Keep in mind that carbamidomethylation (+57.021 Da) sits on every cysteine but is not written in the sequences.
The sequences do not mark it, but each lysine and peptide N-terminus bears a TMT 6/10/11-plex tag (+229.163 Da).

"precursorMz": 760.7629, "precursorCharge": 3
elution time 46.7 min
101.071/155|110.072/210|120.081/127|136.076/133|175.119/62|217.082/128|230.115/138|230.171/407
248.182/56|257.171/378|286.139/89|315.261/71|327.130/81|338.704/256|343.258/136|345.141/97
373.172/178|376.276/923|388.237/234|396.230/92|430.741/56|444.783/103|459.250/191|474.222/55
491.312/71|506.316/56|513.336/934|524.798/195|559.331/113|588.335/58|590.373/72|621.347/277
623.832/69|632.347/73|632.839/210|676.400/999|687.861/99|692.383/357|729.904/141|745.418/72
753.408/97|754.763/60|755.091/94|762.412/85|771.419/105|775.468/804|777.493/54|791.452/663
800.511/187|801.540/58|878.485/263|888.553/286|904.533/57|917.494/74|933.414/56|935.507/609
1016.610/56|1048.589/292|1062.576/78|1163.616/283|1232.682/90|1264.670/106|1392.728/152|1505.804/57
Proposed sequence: IYDAVSGIDTQIVYHK
Chance of being right: 0.99
Molecular formula: C99[13C]8H168N22[15N]2O30; Theoretical neutral mass: 2279.2567 Da; Precursor mass error: +4.4 ppm; Share of listed intensity explained: 81%; Taxon: Rattus norvegicus; Neutral mass: 2279.267 Da; Order taken from the database: none
Fragment ions:
Imm-Q 101.071
Imm-H 110.072
Imm-Y 136.076
internal-DT 217.082
internal-TQ 230.115
whole tag 230.171
y(2)²⁺ 257.171
internal-DAV 286.139
a(1) 315.261
internal-DTQ-H2O 327.130
y(3)²⁺ 338.704
b(1) 343.258
internal-DTQ 345.141
internal-DAVS 373.172
y(1) 376.276
y(4)²⁺ 388.237
y(5)²⁺ 444.783
b(2) 506.316
y(2) 513.336
y(7)²⁺ 559.331
b(3) 621.347
y(3) 676.400
b(4) 692.383
y(11)²⁺ 745.418
precursor-H2O³⁺ 754.763
precursor-NH3³⁺ 755.091
y(4) 775.468
b(5) 791.452
b(6) 878.485
y(5) 888.553
b(7)-H2O 917.494
b(7) 935.507
y(6) 1016.610
b(8) 1048.589
b(9) 1163.616
y(8) 1232.682
b(10) 1264.670
b(11) 1392.728
b(12) 1505.804

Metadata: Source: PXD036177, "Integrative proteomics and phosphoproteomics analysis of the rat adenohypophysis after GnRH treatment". Source species: Rattus norvegicus. Digestion was done with trypsin. Spectra were recorded on Q Exactive HF using HCD fragmentation.